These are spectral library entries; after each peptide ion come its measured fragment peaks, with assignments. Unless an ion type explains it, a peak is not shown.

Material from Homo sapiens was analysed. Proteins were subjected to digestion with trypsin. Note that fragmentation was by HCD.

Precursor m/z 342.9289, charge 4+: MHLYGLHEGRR
104.053   2649 "imm M"
110.072   10000 "imm H"
112.087   899 "imm R-NH3"
136.076   3804 "imm Y"
175.119   2766 "y1"
194.624   668 "y3++"
218.785   598 "y5+++"
223.155   1840 "internal-HL-CO"
241.111   464 "a2"
251.150   1536 "internal-HL"
259.147   720 "y4++"
267.108   450 "internal-HE"
269.106   2720 "b2"
319.163   796 "y5-NH3++"
327.675   2988 "y5++"
382.190   865 "b3"
384.217   499 "y6++"
388.241   573 "y3"
412.728   2825 "y7++"
471.235   693 "internal-HLYG"
485.746   499 "y8-NH3++"
494.258   2661 "y8++"
500.256   825 "y4-NH3"
517.285   584 "y4"
550.801   994 "y9++"
ID confidence: 0.99

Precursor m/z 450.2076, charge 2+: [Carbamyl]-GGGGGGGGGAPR
115.050   2425 "internal-GG"
158.056   3427 "b2"
172.072   2992 "internal-GGG"
175.119   2815 "y1"
215.078   5265 "b3"
229.093   2745 "internal-GGGG"
255.145   3928 "y2-NH3"
257.640   1644 "y6++"
272.099   2697 "b4"
272.172   3804 "y2"
286.151   1263 "y7++"
343.210   1372 "y3"
400.230   2619 "y4"
457.252   6293 "y5"
514.274   7961 "y6"
571.295   10000 "y7"
628.317   9688 "y8"
685.338   5192 "y9"
742.359   1808 "y10"
799.380   1977 "y11"
ID confidence: 0.99

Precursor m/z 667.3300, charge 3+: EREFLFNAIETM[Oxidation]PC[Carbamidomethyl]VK
102.056   727 "a1"
120.081   10000 "imm F"
129.103   983 "y1-H2O"
130.086   914 "y1-NH3"
147.113   1345 "y1"
186.088   732 "internal-NA"
258.091   1239 "internal-PC[Carbamidomethyl]"
262.119   1250 "internal-FN"
357.159   701 "internal-PC[Carbamidomethyl]V"
468.733   681 "b7++"
503.265   6938 "y4"
504.249   1284 "b8++"
562.262   1251 "b4"
647.352   813 "a5"
650.301   834 "y5"
657.336   966 "b5-H2O"
675.346   3594 "b5"
687.349   1116 "y6-CH4SO"
751.349   2661 "y6"
816.393   3335 "y7-CH4SO"
822.416   2625 "b6"
862.380   967 "y7-H2O"
880.391   4695 "y7"
929.475   856 "y8-CH4SO"
936.458   3518 "b7"
979.501   2729 "a8"
993.474   1190 "y8"
1007.495   5054 "b8"
ID confidence: 0.99